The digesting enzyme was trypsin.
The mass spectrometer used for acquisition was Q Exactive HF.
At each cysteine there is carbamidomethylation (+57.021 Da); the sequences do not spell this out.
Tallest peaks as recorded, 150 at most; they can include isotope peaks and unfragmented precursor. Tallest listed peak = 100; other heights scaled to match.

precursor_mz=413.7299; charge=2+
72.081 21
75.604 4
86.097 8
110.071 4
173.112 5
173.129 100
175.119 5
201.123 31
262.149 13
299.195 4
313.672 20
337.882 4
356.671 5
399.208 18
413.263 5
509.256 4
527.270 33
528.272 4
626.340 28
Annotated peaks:
m/z 72.081: V immonium
m/z 86.097: L/I immonium
m/z 110.071: H immonium
m/z 173.129: a2
m/z 175.119: y1
m/z 201.123: b2
m/z 262.149: y2
m/z 313.672: y5++
m/z 399.208: y3
m/z 509.256: y4-H2O
m/z 527.270: y4
m/z 528.272: y4 13C
m/z 626.340: y5
Rank 1: SIVQHSR - almost certain, 99%
Modified residues: none
Error: -0.5 ppm
Bonds covered: 5 of 6
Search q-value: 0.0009
Residues whose order the peaks leave open: S1-I2